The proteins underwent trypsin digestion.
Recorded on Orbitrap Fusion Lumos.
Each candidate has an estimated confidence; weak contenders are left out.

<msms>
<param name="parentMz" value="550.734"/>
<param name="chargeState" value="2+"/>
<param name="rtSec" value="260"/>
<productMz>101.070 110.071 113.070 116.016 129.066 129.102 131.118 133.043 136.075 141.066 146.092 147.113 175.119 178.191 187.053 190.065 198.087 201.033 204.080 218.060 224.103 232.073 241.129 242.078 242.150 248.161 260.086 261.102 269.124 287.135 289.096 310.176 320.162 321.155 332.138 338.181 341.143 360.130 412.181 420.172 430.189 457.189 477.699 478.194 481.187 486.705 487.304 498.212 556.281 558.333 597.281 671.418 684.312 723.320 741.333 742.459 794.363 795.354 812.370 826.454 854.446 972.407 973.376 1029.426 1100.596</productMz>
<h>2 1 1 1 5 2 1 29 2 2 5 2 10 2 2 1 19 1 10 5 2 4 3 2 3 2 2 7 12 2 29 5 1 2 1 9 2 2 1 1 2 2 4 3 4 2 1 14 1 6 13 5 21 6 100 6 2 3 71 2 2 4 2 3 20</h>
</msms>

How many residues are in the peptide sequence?
10 amino acid residues.

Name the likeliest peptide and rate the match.
#1 AGC(+57.02)AGSVC(+57.02)YR: very high, 99%

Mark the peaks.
{"y1": 175.119, "y2": 338.181, "y3": 498.212, "y4": 597.281, "y5": 684.312, "y6": 741.333, "y7": 812.370, "y8": 972.407, "y8^2": 486.705, "y9": 1029.426, "b2": 129.066, "b3": 289.096, "b4": 360.130, "y2-NH3": 321.155, "y3-NH3": 481.187, "y6-H2O": 723.320, "y7-H2O": 794.363, "y8-H2O^2": 477.699, "y8-NH3^2": 478.194, "a2": 101.070, "a3": 261.102, "a4": 332.138, "int GC(+57.02)-CO": 190.065, "int C(+57.02)A-CO": 204.080, "int GC(+57.02)": 218.060, "int C(+57.02)A": 232.073, "immonium C(cam)": 133.043, "immonium Y": 136.075}